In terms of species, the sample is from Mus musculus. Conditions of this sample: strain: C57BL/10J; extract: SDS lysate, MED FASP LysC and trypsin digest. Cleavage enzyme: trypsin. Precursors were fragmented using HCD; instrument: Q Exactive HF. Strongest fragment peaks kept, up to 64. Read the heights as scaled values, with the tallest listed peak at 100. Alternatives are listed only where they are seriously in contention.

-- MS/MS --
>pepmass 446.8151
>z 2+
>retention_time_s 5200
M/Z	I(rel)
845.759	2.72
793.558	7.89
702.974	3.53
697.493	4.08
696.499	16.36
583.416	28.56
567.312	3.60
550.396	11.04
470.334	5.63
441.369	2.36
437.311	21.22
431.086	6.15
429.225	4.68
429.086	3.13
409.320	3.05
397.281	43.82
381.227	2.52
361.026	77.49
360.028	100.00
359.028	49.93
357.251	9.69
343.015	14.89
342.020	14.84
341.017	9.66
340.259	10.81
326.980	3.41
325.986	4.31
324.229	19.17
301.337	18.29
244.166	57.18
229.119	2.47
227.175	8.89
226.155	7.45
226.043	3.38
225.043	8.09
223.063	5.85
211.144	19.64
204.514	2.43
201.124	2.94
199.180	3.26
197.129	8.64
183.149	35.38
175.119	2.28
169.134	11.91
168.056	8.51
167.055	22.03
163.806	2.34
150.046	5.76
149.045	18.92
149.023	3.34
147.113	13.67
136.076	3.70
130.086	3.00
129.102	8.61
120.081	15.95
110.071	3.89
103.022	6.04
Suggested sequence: VPILIIPK
Match probability: 99%
Modified residues: none
Elemental formula: C45H81N9O9
Theoretical neutral mass: 891.6157 Da
Bonds covered: 7 of 7
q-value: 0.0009
From protein: Transcription factor HIVEP2 (Hivep2, Q3UHF7)
Residues: 325-332
Observed mass: 891.616 Da
Annotated peaks: y1-H2O (129.102), y1-NH3 (130.086), y1 (147.113), a2 (169.134), b2 (197.129), y2-H2O (226.155), y2 (244.166), internal PIL (324.229), internal ILI (340.259), y3 (357.251), y7²⁺ (397.281), internal PILI (437.311), y4 (470.334), internal PILII (550.396), y5 (583.416), y6 (696.499), y7 (793.558)